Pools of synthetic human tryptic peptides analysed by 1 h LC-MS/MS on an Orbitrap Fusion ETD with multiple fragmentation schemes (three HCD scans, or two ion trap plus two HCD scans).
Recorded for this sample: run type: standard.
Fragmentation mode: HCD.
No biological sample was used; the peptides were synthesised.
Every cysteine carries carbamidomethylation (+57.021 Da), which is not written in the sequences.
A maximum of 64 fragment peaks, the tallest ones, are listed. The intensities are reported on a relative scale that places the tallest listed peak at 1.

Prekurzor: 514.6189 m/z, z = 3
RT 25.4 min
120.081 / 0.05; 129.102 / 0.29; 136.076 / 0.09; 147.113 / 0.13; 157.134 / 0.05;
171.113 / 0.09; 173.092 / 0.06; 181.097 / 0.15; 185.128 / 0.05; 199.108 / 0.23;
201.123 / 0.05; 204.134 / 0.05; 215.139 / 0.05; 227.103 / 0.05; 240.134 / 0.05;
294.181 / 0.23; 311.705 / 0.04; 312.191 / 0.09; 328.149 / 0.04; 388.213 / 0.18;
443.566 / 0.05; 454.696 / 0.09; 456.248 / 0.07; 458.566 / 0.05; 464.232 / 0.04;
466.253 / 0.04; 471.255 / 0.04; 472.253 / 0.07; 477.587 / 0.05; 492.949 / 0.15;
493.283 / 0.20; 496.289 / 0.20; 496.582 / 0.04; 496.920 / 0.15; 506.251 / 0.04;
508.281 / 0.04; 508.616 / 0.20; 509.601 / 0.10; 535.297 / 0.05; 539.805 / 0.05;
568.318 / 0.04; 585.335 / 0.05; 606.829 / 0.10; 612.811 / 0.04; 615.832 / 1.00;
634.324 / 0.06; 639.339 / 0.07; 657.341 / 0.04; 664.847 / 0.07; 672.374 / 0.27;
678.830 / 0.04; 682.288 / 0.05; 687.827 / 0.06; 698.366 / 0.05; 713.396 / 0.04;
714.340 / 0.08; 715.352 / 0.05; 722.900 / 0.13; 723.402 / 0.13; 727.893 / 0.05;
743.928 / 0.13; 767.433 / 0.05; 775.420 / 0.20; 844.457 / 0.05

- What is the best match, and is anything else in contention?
  1. PTIPTEKPTISTEK, almost certain, 99%

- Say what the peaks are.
  615.832 is y11++, 129.102 is y1-H2O+, 672.374 is y12++, 294.181 is b3-H2O+, 199.108 is b2+, 508.616 is p-H2O+++, 775.420 is y7+, 388.213 is y7++, 181.097 is b2-H2O+, 723.402 is y13++ isotope, 722.900 is y13++, 147.113 is y1+, 606.829 is y11-H2O++, 312.191 is b3+, 171.113 is a2+, 456.248 is internal PTEK, 639.339 is b6+, 539.805 is b10++, 698.366 is b13++, 201.123 is internal IS, 767.433 is b7+, 215.139 is internal TI, 464.232 is y4+, 328.149 is internal PTE